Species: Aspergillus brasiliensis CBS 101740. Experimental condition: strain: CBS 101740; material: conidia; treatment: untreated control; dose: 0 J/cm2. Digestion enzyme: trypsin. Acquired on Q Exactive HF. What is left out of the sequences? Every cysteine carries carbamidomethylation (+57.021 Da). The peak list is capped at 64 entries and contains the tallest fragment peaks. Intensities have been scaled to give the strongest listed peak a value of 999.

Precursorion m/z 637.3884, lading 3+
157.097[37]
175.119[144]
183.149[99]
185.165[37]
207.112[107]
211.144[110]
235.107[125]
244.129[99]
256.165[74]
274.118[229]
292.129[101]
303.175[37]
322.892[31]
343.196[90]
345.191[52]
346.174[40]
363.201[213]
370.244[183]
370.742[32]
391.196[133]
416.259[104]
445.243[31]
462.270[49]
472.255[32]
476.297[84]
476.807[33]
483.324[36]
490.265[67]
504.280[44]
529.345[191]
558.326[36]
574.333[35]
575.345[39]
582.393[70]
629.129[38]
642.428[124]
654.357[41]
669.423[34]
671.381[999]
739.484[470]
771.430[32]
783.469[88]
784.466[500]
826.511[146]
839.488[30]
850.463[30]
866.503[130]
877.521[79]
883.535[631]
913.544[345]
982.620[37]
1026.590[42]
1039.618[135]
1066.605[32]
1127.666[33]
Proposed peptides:
#1 KQIIVSGGTLSSPLILQR | almost certain, 99%
Chemical formula: C85H152N24O25
Monoisotopic mass: 1909.1360 Da
Intensity explained: 33%
Protein match: Glucose-methanol-choline oxidoreductase N-terminal domain-containing protein (ASPBRDRAFT_197368, A0A1L9UG76)
Taxon: Aspergillus brasiliensis
Neutral mass: 1909.143 Da
Residues whose order the peaks leave open: K1-I3, T9-L10
Fragment assignments: y1 175.119 | int VSG 244.129 | y2 303.175 | b3 370.244 | y3 416.259 | b4 483.324 | y4 529.345 | b5 582.393 | y5 642.428 | b6 669.423 | y6 739.484 | b8 783.469 | y7 826.511 | b9-H2O 866.503 | y8 913.544 | b11-H2O 1066.605 | y10 1127.666
Probable second peptide in the scan: FSGVVLPGQTLR (2+, m/z 637.37): b2 235.107 | b3 292.129 | b4 391.196 | b5 490.265 | y5 574.333 | y6 671.381 | y7 784.466 | y8 883.535 | y10 1039.618